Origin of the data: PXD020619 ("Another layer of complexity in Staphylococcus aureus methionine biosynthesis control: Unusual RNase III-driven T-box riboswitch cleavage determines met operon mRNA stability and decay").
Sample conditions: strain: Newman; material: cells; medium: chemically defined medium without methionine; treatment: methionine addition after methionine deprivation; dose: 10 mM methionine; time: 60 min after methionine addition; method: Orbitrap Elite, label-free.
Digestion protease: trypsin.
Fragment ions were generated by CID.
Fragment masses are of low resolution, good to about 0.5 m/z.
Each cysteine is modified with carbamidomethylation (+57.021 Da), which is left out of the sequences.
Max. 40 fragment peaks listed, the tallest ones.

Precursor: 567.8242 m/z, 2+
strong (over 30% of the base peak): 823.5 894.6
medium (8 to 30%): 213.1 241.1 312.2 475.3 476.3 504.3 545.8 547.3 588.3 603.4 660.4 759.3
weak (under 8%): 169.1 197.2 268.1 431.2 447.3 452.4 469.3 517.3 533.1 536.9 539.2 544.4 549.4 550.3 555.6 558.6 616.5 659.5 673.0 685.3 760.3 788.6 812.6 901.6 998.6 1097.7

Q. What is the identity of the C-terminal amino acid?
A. Lysine, symbol K.

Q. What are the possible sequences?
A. LTPFSLEISK 95%

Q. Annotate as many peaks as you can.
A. 476.3 = y_4, 823.5 = y_7, 312.2 = b_3, 788.6 = b_7, 901.6 = b_8, 197.2 = b_2-H2O, 431.2 = a_4

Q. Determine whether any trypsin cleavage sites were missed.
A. None.